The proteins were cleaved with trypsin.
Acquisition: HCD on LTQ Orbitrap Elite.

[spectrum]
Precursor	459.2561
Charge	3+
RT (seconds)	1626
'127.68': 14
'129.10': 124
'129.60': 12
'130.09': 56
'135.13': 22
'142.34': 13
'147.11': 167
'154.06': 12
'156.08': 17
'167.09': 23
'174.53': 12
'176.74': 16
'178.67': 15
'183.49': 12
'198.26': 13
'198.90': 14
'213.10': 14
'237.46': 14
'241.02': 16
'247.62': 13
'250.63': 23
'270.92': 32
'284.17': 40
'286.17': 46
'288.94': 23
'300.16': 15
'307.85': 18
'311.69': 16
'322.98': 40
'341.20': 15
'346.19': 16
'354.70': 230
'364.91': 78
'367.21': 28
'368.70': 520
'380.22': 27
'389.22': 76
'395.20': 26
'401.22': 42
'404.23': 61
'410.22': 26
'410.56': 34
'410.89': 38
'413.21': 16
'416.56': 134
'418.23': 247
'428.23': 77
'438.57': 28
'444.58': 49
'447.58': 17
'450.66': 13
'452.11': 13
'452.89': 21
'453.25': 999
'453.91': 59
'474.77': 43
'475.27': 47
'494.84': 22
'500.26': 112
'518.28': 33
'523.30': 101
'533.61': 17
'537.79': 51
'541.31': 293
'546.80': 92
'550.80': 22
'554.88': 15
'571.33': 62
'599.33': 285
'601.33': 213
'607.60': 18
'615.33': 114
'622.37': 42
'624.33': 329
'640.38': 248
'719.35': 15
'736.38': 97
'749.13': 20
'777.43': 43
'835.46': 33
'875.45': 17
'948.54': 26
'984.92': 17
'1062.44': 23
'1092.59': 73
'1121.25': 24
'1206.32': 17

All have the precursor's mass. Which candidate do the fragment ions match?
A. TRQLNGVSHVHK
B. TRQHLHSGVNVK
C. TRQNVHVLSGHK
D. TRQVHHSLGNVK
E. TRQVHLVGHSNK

Pick C, TRQNVHVLSGHK.

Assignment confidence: 0.99
Annotated peaks: parent-H2O^3+ at 453.25, b6^2+ at 368.70, y5 at 541.31, b5 at 599.33, y6 at 640.38, b7^2+ at 418.23, y1 at 147.11, y1-H2O at 129.10, b11^2+ at 615.33, b4 at 500.26, y5-H2O at 523.30, b6 at 736.38, b10^2+ at 546.80, y4 at 428.23, y7^2+ at 389.22, b10 at 1092.59, a5 at 571.33, y1-NH3 at 130.09, b10-H2O^2+ at 537.79, b8^2+ isotope at 475.27, b8^2+ at 474.77, y7 at 777.43, y6-H2O at 622.37, y2 at 284.17, b7 at 835.46, b9^2+ at 518.28, y7-H2O^2+ at 380.22, int(LSGH) at 395.20, y4-H2O at 410.22, b8 at 948.54, b4^2+ at 250.63, y10-H2O^2+ at 550.80, y6-H2O^2+ at 311.69, b6-NH3 at 719.35, y3 at 341.20, b5^2+ at 300.16